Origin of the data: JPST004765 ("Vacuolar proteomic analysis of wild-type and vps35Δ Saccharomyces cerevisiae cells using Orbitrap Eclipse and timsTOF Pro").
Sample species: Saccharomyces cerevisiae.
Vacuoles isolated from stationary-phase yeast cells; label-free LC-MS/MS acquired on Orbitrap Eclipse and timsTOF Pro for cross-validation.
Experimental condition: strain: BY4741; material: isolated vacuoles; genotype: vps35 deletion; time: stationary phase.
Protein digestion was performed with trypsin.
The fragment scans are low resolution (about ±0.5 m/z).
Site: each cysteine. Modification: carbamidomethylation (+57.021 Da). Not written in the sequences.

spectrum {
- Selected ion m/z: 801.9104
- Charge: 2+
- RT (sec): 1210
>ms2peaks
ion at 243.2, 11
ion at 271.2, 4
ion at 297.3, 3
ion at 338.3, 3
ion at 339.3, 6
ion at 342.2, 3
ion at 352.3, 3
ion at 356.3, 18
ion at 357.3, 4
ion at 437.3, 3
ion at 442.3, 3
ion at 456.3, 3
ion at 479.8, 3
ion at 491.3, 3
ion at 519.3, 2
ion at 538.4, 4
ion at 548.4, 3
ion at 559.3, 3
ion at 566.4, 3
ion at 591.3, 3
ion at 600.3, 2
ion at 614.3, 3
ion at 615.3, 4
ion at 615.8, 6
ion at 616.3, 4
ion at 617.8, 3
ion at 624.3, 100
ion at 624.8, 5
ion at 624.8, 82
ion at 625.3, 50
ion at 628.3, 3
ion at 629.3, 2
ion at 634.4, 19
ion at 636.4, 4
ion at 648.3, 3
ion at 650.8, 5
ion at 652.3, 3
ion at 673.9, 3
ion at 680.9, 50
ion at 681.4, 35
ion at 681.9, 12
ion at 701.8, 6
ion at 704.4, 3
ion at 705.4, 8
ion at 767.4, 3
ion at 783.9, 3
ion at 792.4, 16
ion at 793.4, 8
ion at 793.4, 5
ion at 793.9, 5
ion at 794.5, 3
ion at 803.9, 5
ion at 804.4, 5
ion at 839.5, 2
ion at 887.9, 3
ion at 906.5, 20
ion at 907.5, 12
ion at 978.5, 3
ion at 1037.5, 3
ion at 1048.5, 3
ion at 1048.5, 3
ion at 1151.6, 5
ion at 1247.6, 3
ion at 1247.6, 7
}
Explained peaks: 634.4 is y(6); 705.4 is y(7) +A; 792.4 is y(8) +S; 906.5 is y(9) +N; 1037.5 is y(10) +M; 519.3 is y(10)^2+; 1247.6 is y(12) +PL; 624.3 is y(12)^2+; 680.9 is y(13)^2+ +L; 243.2 is b(2) +EI; 356.3 is b(3) +L; 566.4 is b(5) +PL; 559.3 is y(5)-H2O; 616.3 is y(6)-H2O; 338.3 is b(3)-H2O; 548.4 is b(5)-H2O; 538.4 is a(5); 357.3 is b(3) iso1; 907.5 is y(9) iso1
Ranking:
#1 EILPLMNSAGSLSDR [99%]
PTMs: none | Calculated mass: 1601.8083 Da | Precursor error: -1.3 ppm | Backbone bonds with an ion: 7 of 14 | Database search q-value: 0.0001 | Protein match: TATA-binding protein-associated factor MOT1 (MOT1, P32333) | Position in protein: 1154-1168 | Taxon: Saccharomyces cerevisiae